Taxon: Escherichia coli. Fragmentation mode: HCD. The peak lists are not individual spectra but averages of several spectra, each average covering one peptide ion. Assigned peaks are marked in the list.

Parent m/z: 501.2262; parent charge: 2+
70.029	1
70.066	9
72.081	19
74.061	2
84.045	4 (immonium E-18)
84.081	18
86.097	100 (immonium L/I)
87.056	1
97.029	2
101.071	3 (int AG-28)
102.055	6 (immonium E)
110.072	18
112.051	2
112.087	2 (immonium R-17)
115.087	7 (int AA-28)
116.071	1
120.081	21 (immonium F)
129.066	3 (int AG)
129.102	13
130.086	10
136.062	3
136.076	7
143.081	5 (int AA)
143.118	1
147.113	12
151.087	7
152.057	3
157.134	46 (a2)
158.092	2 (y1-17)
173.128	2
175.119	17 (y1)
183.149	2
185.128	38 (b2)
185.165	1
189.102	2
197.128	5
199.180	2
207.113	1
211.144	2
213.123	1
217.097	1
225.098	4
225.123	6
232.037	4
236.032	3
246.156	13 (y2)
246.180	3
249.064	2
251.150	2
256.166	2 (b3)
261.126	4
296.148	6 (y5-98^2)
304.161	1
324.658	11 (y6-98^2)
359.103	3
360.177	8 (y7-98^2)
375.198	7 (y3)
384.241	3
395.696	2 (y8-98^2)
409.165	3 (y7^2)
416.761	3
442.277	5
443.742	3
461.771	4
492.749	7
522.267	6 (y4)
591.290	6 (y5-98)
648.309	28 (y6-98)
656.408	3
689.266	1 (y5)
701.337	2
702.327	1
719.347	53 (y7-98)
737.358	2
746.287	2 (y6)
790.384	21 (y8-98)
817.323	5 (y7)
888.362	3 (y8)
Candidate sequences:
1) LAAGS[Phospho]FEAR	very high
Modifications: phosphorylation on S5
Molecular formula: C40H65N12O16P
Calculated mass: 1000.4379 Da
From protein: D-3-phosphoglycerate dehydrogenase (serA, P0A9T0)
Residues: 142-150
Taxon: Escherichia coli